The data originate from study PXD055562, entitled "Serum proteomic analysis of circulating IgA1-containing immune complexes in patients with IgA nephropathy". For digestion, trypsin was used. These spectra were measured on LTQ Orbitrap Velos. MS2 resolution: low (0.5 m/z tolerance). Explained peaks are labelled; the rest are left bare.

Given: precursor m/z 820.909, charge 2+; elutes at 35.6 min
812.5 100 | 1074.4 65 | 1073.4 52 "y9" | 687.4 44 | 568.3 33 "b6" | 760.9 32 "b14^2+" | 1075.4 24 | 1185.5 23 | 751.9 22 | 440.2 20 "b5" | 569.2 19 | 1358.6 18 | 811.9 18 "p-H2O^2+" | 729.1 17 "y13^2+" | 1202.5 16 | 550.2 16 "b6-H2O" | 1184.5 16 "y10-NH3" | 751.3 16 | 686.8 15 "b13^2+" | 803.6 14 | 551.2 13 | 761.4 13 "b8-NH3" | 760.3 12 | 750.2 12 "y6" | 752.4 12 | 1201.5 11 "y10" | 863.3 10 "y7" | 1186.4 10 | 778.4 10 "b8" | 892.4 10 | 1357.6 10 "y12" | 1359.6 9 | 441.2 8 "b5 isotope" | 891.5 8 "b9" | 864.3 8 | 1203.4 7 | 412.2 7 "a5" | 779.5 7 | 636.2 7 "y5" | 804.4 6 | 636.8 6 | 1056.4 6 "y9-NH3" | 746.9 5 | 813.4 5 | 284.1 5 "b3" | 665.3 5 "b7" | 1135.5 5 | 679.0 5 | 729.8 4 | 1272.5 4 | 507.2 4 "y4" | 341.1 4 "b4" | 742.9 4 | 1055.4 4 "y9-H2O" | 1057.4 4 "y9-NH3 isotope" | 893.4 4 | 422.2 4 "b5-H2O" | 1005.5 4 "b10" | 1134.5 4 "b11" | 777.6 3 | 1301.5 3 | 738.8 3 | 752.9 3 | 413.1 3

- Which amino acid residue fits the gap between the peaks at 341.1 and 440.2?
  Observed difference: 99.1. Matching residue: valine (V). Residue mass: 99.1.

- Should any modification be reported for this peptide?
  Modifications to report: none.

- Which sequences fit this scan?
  {"SPVGVQPILNEHTFC": 0.99}

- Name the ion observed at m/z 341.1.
  The peak at m/z 341.1 comes from b4, that is, the first 4 residues (SPVG), charge 1+.

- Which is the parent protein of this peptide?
  Haptoglobin (HP, P00738), residues 326 to 340; the same sequence is also encoded elsewhere (other genes: 1).

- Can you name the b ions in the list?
  b3, b4, b5, b6, b7, b8, b9, b10, b11, b13 and b14.

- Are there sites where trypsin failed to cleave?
  No, none.